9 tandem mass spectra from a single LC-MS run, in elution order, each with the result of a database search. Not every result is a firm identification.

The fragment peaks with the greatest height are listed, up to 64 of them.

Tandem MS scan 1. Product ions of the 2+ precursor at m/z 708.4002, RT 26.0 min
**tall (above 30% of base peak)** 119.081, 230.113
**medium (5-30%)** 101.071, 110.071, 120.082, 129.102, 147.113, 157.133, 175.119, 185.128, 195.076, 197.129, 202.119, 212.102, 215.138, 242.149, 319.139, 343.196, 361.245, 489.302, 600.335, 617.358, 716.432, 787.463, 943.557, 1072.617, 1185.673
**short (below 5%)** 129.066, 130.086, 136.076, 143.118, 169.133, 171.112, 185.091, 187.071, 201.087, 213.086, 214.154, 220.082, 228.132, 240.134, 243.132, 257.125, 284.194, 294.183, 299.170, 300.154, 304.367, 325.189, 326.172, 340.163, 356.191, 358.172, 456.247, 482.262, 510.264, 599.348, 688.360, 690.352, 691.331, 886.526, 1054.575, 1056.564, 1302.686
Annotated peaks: 147.113 is y1, 361.245 is y3, 489.302 is y4, 617.358 is y5, 716.432 is y6, 787.463 is y7, 886.526 is y8, 943.557 is y9, 1185.673 is y11, 230.113 is b2, 343.196 is b3, 129.102 is y1-18, 130.086 is y1-17, 599.348 is y5-18, 600.335 is y5-17, 1054.575 is y10-18, 212.102 is b2-18, 213.086 is b2-17, 325.189 is b3-18, 326.172 is b3-17, 202.119 is a2, 143.118 is int VA-28, 171.112 is int VA, 187.071 is int EG, 197.129 is int TI-18, 214.154 is int QL-28, 215.138 is int TI, 228.132 is int VQ, 242.149 is int QL, 243.132 is int LE, 257.125 is int QQ, 299.170 is int AVQ, 300.154 is int LEG, 340.163 is int QQT-18, 356.191 is int VQQ, 358.172 is int QQT, 101.071 is Q immonium
Candidates: {"TQLEGVAVQQTIK picked at isotope +1": "secure, 99%"}
Share of listed intensity explained: 63%
Protein match: Uncharacterized protein (PCOR1329_LOCUS6614, A0ABN9Q366)
Position in protein: 822-834
Residues whose order the peaks leave open: T1-Q2, T11-I12

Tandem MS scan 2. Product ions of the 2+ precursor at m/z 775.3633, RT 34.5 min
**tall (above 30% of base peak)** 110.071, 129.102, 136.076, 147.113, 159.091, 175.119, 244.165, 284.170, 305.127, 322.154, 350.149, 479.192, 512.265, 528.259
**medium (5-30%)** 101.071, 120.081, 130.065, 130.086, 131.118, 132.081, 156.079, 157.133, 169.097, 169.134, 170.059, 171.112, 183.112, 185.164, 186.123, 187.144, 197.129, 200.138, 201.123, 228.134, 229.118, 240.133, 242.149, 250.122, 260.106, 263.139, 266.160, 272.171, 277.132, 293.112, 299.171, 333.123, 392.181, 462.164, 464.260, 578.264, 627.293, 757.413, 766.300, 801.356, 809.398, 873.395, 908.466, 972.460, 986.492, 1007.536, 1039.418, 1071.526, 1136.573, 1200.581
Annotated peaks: 147.113 is y1, 284.170 is y2, 512.265 is y4, 627.293 is y5, 873.395 is y7, 972.460 is y8, 1071.526 is y9, 1200.581 is y10, 350.149 is b2, 479.192 is b3, 578.264 is b4, 129.102 is y1-18, 130.086 is y1-17, 266.160 is y2-18, 809.398 is y7-64, 908.466 is y8-64, 1007.536 is y9-64, 1136.573 is y10-64, 322.154 is a2, 201.123 is int EV-28, 229.118 is int EV, 110.071 is H immonium, 120.081 is F immonium, 159.091 is W immonium
Candidates: {"W(ox)FEVVM(ox)VDPMHK": "favoured, 65%", "another sequence or form": "outside chance, 35%"}

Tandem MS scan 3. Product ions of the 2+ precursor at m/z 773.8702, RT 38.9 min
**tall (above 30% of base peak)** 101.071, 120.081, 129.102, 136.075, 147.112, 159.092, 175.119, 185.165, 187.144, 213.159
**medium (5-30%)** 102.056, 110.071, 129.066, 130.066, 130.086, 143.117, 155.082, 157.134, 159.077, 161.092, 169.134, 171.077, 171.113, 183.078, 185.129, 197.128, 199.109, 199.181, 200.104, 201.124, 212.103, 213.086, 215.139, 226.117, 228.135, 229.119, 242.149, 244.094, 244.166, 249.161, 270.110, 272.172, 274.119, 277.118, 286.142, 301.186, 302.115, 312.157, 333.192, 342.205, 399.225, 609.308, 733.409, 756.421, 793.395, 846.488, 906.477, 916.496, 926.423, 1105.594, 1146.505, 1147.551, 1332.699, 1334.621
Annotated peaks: none made
Candidates: unknown

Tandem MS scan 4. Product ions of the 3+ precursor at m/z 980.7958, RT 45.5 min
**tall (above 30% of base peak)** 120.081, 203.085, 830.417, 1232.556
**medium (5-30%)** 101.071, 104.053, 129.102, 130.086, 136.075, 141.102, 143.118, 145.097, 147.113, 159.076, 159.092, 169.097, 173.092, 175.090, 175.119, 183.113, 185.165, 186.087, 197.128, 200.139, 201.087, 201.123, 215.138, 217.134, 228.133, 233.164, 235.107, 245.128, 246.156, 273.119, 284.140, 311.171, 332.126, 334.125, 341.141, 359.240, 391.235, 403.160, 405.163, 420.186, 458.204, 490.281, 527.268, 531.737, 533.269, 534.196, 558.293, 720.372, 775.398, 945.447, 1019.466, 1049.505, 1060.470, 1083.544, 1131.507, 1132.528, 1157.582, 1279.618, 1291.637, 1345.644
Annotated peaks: 175.119 is y1, 246.156 is y2, 359.240 is y3, 490.281 is y4, 830.417 is y7, 945.447 is y8, 1060.470 is y9, 1131.507 is y10, 1232.556 is y11, 1345.644 is y12, 203.085 is b2, 334.125 is b3, 175.090 is a2, 145.097 is int TA-28, 159.076 is int TG, 173.092 is int TA, 186.087 is int GQ, 197.128 is int IT-18, 200.139 is int GK(me), 215.138 is int IT, 228.133 is int NI, 235.107 is int FS, 273.119 is int SAN, 420.186 is int FSAN, 101.071 is Q immonium, 104.053 is M immonium, 120.081 is F immonium
Candidates: {"MAMTE(me)TGQGK(me)LFSANITADDPNEMIAR": "outside chance, 30%", "another sequence or form": "favoured, 70%"}

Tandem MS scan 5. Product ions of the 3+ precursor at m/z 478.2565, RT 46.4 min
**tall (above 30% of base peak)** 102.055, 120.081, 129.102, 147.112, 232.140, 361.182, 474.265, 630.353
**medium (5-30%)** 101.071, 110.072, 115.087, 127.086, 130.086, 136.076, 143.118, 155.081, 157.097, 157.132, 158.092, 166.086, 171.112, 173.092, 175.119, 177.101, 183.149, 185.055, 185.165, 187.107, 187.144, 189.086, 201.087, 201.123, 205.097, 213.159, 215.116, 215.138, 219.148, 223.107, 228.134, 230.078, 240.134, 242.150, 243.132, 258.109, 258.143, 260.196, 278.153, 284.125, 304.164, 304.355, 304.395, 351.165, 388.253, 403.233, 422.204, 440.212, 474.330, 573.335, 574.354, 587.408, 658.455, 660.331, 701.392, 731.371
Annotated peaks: 147.112 is y1, 388.253 is y3, 574.354 is y5, 230.078 is b2, 129.102 is y1-18, 130.086 is y1-17, 258.143 is y2-17, 101.071 is Q immonium, 120.081 is F immonium
Candidates: {"DNFDVGPLSVLQK picked at isotope +1": "uncertain, 60%", "another sequence or form": "uncertain, 40%"}

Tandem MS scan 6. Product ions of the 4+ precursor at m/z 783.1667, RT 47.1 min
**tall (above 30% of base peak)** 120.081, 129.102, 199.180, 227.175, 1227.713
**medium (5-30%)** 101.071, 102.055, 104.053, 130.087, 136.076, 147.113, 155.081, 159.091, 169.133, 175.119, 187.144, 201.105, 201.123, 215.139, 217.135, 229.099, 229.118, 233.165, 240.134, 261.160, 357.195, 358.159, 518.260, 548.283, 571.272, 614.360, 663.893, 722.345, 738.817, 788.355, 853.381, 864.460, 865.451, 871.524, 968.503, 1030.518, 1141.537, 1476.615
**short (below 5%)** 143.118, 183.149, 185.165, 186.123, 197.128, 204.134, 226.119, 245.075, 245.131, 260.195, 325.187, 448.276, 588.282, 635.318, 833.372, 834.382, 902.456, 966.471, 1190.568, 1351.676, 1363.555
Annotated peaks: 147.113 is y1, 260.195 is y2, 448.276 is y4, 871.524 is y8, 1227.713 is y11, 614.360 is y11(2+), 663.893 is y12(2+), 227.175 is b2, 129.102 is y1-18, 130.087 is y1-17, 199.180 is a2, 169.133 is int VP-28, 187.144 is int TL-28, 197.128 is int VP, 201.105 is int PM-28, 201.123 is int LD-28, 215.139 is int TL, 226.119 is int PQ, 229.099 is int PM, 229.118 is int LD, 245.075 is int DE, 325.187 is int PQV, 357.195 is int PMK, 358.159 is int LDE, 101.071 is Q immonium, 102.055 is E immonium, 104.053 is M immonium, 120.081 is F immonium
Candidates: {"LILDEFGRELDDDGNVVPMKPQVVSTLK picked at isotope +2": "probable, 85%", "another sequence or form": "outside chance, 15%"}
Share of listed intensity explained: 63%
Residues whose order the peaks leave open: L3-V16, P18-K20, P21-V24, S25-T26

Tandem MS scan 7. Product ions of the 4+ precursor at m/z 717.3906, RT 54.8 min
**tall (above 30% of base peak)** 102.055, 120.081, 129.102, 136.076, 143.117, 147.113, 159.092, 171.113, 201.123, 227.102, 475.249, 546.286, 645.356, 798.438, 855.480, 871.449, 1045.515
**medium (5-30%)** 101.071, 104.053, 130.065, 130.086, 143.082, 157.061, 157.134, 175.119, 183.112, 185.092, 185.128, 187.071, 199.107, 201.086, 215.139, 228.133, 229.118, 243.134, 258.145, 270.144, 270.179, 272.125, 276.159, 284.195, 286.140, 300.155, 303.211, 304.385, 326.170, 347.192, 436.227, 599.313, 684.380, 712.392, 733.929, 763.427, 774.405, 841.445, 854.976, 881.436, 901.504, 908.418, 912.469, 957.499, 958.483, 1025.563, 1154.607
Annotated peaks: none made
Candidates: unidentified

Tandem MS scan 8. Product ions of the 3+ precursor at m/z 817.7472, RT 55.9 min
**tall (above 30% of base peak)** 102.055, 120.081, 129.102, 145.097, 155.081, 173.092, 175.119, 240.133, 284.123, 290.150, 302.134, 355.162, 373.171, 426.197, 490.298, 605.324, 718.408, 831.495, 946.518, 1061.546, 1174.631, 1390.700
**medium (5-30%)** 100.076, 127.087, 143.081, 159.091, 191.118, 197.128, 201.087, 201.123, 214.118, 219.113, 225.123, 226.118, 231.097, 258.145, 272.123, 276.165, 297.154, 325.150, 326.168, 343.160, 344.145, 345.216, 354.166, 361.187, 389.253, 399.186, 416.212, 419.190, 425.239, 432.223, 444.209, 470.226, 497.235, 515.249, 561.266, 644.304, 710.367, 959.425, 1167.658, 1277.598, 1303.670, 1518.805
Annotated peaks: 276.165 is y2, 389.253 is y3, 490.298 is y4, 605.324 is y5, 718.408 is y6, 831.495 is y7, 946.518 is y8, 1174.631 is y10, 1303.670 is y11, 1518.805 is y13, 302.134 is b3, 373.171 is b4, 444.209 is b5, 515.249 is b6, 1277.598 is b13, 284.123 is b3-18, 355.162 is b4-18, 426.197 is b5-18, 497.235 is b6-18, 644.304 is b7-18, 416.212 is a5, 143.081 is int AA, 173.092 is int AE-28, 191.118 is int AF-28, 201.087 is int AE, 201.123 is int LS, 214.118 is int AAA, 219.113 is int AF, 240.133 is int EK-18, 258.145 is int EK, 272.123 is int AAE, 290.150 is int AAF, 344.145 is int LDD, 361.187 is int AAAF, 419.190 is int FAAE, 102.055 is E immonium, 120.081 is F immonium
Candidates: {"SAE(me)AAAFAAEKSELDDIIDTLSR(me)": "outside chance, 25%", "another sequence or form": "favoured, 75%"}

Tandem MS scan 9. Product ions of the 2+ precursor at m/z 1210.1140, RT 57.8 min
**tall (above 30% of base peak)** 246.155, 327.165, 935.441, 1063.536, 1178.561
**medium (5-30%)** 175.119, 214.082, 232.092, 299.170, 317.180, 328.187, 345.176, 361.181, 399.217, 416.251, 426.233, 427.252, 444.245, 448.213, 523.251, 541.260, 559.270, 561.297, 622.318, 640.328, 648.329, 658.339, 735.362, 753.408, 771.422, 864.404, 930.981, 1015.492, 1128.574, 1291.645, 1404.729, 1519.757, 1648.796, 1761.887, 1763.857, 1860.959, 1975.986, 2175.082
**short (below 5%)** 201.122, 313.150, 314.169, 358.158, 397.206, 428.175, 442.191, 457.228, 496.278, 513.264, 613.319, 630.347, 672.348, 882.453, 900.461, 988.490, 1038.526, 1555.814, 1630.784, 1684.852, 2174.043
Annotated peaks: 175.119 is y1, 246.155 is y2, 361.181 is y3, 448.213 is y4, 561.297 is y5, 648.329 is y6, 735.362 is y7, 864.404 is y8, 935.441 is y9, 1063.536 is y10, 1178.561 is y11, 1291.645 is y12, 1404.729 is y13, 1519.757 is y14, 1648.796 is y15, 1761.887 is y16, 1860.959 is y17, 930.981 is y17(2+), 1975.986 is y18, 988.490 is y18(2+), 232.092 is b3, 345.176 is b4, 444.245 is b5, 559.270 is b6, 658.339 is b7, 771.422 is b8, 900.461 is b9, 1015.492 is b10, 1128.574 is b11, 1555.814 is b15, 1684.852 is b16, 1630.784 is y15-18, 214.082 is b3-18, 327.165 is b4-18, 426.233 is b5-18, 541.260 is b6-18, 640.328 is b7-18, 753.408 is b8-18, 882.453 is b9-18, 317.180 is a4, 416.251 is a5, 630.347 is a7, 201.122 is int SI, 314.169 is int VDV, 328.187 is int IVD, 358.158 is int LED, 427.252 is int IVDV, 457.228 is int DVLE
Candidates: {"SGSIVDVLEDLLDKAQ(deam)SSLSDAR": "secure, 99%"}
Share of listed intensity explained: 90%
Protein match: Uncharacterized protein (PCOR1329_LOCUS85558, A0ABN9YHM8)
Position in protein: 212-234
Residues whose order the peaks leave open: S1-S3

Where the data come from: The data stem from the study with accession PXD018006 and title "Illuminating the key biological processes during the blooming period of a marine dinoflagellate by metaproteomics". In terms of species, the sample is from Prorocentrum donghaiense. Conditions of this sample: material: cells (field phytoplankton); setting: coastal sea, dinoflagellate bloom area; extract: tryptic peptides, high-pH reversed-phase fraction. Proteolysis: trypsin. Run on Q Exactive HF, fragmented with HCD.